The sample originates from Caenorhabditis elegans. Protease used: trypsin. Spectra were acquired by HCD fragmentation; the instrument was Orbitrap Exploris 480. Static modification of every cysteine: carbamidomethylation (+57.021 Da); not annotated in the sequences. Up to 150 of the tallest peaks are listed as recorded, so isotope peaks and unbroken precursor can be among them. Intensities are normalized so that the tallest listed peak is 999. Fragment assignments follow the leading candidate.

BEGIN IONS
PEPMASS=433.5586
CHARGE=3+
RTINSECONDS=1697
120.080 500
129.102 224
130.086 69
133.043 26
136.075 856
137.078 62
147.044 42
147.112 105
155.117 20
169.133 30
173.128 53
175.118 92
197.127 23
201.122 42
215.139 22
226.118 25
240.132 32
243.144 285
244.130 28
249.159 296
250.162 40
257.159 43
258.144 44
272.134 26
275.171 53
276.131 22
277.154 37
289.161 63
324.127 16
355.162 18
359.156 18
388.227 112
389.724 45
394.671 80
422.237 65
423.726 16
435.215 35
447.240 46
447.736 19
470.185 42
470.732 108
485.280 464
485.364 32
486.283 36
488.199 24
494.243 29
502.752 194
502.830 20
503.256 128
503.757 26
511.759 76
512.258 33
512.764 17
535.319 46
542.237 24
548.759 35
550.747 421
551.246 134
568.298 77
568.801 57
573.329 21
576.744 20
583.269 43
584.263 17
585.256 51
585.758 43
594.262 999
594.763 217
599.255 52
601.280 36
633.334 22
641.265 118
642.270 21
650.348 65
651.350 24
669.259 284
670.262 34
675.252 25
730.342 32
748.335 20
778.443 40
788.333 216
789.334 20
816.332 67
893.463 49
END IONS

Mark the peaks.
147.112 y1 +K | 275.171 y2 +Q | 422.237 y3 +F | 535.319 y4 +I | 650.348 y5 +D | 778.443 y6 +K | 389.724 y6++ | 893.463 y7 +D | 447.240 y7++ | 511.759 y8++ +E | 568.298 y9++ +I | 277.154 b2 +YI | 129.102 y1-H2O | 130.086 y1-NH3 | 257.159 y2-H2O | 258.144 y2-NH3 | 502.752 y8-H2O++ | 249.159 a2 | 359.156 internal DKD | 488.199 internal EDKD | 120.080 imm F | 136.075 imm Y | 137.078 imm Y isotope | 250.162 a2 isotope | 503.256 y8-H2O++ isotope | 503.757 y8-H2O++ 2nd isotope | 512.258 y8++ isotope | 512.764 y8++ 2nd isotope | 568.801 y9++ isotope | 651.350 y5 isotope

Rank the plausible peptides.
{"YIEDKDIFQK": "very strong"}

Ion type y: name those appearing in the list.
y1, y2, y3, y4, y5, y6, y7, y8 and y9.

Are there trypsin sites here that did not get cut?
1 skipped, after K5.